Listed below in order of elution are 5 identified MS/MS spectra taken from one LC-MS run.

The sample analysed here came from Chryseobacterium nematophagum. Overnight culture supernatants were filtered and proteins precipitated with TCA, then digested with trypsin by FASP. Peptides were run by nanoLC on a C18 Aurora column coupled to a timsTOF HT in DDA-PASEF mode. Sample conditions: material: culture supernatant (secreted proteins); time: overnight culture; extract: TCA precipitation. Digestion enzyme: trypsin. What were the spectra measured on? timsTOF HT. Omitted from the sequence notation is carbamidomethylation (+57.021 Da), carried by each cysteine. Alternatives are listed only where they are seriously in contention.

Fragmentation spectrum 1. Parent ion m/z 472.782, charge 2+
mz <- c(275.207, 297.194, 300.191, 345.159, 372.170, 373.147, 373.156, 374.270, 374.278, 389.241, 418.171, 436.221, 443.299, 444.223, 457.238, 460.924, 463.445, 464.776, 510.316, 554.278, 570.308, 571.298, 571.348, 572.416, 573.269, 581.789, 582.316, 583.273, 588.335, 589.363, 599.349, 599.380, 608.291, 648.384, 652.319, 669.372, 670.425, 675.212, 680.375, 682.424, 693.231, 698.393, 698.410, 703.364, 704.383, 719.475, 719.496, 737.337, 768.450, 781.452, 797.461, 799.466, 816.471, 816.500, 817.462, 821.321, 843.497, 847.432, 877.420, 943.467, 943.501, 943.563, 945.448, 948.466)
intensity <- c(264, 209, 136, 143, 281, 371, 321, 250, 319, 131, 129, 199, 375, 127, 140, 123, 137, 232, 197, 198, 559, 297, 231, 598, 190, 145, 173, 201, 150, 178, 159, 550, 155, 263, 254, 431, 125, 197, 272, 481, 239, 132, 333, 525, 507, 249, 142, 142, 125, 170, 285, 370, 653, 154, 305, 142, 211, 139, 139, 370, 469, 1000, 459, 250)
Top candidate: (pyro)-QNFVVVKK (high, 90%)
Fragment annotation:
  275.21 y2
  374.28 y3
  572.42 y5
  719.48 y6
  373.15 b3
  571.30 b5
  816.50 y7-NH3
  345.16 a3

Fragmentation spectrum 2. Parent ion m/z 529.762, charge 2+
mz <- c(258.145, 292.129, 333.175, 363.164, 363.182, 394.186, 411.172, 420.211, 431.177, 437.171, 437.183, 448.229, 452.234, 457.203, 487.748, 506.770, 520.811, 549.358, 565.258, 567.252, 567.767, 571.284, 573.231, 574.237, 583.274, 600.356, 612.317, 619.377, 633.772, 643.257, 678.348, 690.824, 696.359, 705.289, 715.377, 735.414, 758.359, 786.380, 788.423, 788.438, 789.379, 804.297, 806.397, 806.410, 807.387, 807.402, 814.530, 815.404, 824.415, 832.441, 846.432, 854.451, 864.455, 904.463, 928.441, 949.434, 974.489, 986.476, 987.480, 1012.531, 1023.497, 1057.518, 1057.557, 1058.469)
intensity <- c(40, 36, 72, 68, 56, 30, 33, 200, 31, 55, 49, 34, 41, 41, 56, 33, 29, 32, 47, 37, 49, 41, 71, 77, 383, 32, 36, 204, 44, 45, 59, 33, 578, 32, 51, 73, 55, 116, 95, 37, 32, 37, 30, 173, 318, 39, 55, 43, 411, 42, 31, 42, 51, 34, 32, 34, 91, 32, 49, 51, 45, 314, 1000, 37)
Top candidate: AYQLYSEGK (very high, 99%)
Fragment annotation:
  333.18 y3
  420.21 y4
  583.27 y5
  696.36 y6
  824.42 y7
  987.48 y8
  363.16 b3
  565.26 y5-H2O
  678.35 y6-H2O
  806.41 y7-H2O
  807.39 y7-NH3
  437.17 YSEG internal

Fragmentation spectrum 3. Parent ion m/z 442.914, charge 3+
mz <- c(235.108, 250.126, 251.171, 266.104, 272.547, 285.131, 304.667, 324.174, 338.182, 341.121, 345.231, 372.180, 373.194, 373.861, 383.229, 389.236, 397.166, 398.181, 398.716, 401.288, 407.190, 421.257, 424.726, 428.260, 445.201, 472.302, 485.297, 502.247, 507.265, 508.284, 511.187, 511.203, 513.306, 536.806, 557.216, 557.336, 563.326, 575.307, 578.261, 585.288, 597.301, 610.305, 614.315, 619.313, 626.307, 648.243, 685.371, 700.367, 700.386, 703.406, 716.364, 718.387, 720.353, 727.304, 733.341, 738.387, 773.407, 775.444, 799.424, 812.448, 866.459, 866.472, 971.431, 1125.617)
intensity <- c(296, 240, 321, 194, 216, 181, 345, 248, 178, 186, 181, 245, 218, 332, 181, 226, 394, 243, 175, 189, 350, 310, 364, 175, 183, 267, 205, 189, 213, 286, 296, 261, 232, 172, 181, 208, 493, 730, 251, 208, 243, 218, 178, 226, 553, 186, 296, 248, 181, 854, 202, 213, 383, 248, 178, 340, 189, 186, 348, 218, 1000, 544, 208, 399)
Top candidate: SIIFYKDAIEK (high, 95%)
Fragment annotation:
  389.24 y3
  575.31 y5
  703.41 y6
  866.46 y7
  507.27 y8++
  424.73 y7-H2O++

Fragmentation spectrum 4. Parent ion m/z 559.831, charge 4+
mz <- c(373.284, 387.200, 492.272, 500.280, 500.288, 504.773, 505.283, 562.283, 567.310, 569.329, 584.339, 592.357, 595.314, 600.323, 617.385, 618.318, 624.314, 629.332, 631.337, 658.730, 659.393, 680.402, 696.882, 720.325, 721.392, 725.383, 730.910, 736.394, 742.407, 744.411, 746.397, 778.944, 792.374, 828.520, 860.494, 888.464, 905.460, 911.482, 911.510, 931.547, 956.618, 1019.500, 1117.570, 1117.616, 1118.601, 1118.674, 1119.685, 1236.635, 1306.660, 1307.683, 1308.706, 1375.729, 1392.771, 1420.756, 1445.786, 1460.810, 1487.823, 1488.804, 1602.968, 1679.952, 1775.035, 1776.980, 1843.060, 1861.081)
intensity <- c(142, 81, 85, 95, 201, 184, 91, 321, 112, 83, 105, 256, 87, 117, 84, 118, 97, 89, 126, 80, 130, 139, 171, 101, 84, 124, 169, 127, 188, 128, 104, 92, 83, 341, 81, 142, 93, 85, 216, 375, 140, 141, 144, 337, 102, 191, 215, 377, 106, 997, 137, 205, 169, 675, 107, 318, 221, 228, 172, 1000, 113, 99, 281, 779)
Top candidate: YVISGNKLELYKDNLLLLK (high, 90%)
Fragment annotation:
  373.28 y3
  828.52 y7
  956.62 y8
  1119.69 y9
  1602.97 y13
  1861.08 y16
  658.73 y17+++
  1117.62 b10
  1843.06 y16-H2O
  744.41 b7-H2O
  387.20 SGNK internal

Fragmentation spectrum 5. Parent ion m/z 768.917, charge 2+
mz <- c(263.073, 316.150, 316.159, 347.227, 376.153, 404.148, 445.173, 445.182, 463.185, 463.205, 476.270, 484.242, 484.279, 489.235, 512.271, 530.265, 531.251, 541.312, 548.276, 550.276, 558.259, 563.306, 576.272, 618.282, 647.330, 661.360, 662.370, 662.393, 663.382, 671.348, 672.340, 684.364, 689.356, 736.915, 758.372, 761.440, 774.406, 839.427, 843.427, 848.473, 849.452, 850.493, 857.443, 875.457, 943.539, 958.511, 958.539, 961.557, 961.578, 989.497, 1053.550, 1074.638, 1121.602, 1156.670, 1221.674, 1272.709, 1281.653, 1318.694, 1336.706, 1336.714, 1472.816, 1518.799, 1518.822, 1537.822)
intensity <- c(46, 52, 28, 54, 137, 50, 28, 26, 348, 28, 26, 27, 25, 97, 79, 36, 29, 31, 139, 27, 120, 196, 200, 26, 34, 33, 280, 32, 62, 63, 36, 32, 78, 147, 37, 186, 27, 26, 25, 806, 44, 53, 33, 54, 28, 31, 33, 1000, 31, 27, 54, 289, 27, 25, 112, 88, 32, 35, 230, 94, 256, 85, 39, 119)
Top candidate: SIDM(ox)ILSVVSESIK (very high, 99%)
Fragment annotation:
  347.23 y3
  476.27 y4
  563.31 y5
  662.37 y6
  761.44 y7
  848.47 y8
  961.56 y9
  1074.64 y10
  1221.67 y11
  1336.71 y12
  316.15 b3
  463.19 b4
  576.27 b5
  689.36 b6
  875.46 b8
  943.54 y9-H2O
  1272.71 y12-CH4SO
  1318.69 y12-H2O
  445.17 b4-H2O
  512.27 b5-CH4SO
  558.26 b5-H2O
  671.35 b6-H2O
  758.37 b7-H2O
  857.44 b8-H2O
  548.28 a5
  661.36 a6
  736.92 precursor-CH4SO++
  376.15 IDM(ox) internal
  489.24 IDM(ox)I internal